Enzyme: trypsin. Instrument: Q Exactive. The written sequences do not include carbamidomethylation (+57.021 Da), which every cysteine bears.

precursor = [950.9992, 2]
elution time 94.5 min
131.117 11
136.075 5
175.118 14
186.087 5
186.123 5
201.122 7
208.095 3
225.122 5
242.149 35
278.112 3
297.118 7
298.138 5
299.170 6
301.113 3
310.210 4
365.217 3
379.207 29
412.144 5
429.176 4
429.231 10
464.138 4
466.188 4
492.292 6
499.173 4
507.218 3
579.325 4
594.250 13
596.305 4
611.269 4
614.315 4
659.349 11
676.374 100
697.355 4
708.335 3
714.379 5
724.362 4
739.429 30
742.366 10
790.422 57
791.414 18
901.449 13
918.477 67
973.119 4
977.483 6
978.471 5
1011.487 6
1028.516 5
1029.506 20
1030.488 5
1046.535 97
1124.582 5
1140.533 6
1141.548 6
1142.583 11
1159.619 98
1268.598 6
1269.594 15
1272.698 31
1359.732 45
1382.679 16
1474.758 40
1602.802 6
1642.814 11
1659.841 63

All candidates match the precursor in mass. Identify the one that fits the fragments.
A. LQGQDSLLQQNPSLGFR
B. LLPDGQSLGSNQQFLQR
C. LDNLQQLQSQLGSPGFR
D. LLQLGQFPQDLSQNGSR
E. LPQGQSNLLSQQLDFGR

Choice A, LQGQDSLLQQNPSLGFR.

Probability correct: 0.99
Explained peaks:
y6: 676.374
y10: 1159.619
y9: 1046.535
y8: 918.477
y15: 1659.841
y7: 790.422
y12: 1359.732
y13: 1474.758
b2: 242.149
y11: 1272.698
y3: 379.207
y9-NH3: 1029.506
y1: 175.118
y8-NH3: 901.449
y15-NH3: 1642.814
y6-NH3: 659.349
y10-NH3: 1142.583
b7: 742.366
internal DSLL: 429.231
internal SL: 201.122
y14: 1602.802
b3: 299.170
y4: 492.292
y9-H2O: 1028.516
internal QG: 186.087
a7: 714.379
b2-NH3: 225.122
b7-H2O: 724.362
y5: 579.325
b6-H2O: 611.269
internal GQD: 301.113